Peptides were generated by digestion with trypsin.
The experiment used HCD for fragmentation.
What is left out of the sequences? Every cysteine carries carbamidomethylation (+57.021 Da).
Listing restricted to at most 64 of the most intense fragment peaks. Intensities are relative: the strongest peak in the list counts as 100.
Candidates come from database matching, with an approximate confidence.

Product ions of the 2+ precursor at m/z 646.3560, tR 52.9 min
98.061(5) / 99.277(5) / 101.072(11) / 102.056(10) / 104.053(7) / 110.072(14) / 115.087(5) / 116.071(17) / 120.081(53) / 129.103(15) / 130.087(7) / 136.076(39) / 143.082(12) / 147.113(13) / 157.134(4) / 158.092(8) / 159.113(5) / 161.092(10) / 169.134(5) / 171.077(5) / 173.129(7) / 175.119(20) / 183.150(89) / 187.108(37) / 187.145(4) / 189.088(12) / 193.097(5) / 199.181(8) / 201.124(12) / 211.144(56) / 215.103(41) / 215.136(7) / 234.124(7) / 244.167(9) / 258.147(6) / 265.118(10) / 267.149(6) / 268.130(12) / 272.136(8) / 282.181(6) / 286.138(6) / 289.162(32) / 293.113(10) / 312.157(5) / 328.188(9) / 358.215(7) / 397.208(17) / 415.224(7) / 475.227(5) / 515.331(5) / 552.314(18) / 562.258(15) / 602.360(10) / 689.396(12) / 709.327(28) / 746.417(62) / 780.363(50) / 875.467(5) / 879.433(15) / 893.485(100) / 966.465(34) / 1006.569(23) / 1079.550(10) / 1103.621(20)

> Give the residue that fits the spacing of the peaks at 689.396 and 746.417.
The interval measures 57.021 and matches glycine (G), residue mass 57.021.

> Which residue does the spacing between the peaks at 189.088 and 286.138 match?
Gap: 97.050 | Match: proline (P) | Residue mass: 97.053

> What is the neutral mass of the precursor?
It is 1290.697 Da, since (m/z − 1.00728) × 2 gives that value.

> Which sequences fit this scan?
STPLFGSSLLNR
Reliability: confident, 99%
Competing matches: none in contention

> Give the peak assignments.
893.49 [y8], 746.42 [y7], 120.08 [imm(F)], 289.16 [y2], 1006.57 [y9], 175.12 [y1], 1103.62 [y10], 552.31 [y10++], 268.13 [b3-H2O], 689.40 [y6], 189.09 [b2], 602.36 [y5], 161.09 [a2], 272.14 [y2-NH3], 158.09 [y1-NH3], 358.22 [internal-PLF], 286.14 [b3], 258.15 [a3], 515.33 [y4], 875.47 [y8-H2O], 171.08 [b2-H2O]
Likely interfering peptide: DVLSVAFSADNR [z=2] - 215.10 [b2], 328.19 [b3], 475.23 [y4], 562.26 [y5], 709.33 [y6], 780.36 [y7], 879.43 [y8], 966.47 [y9], 1079.55 [y10]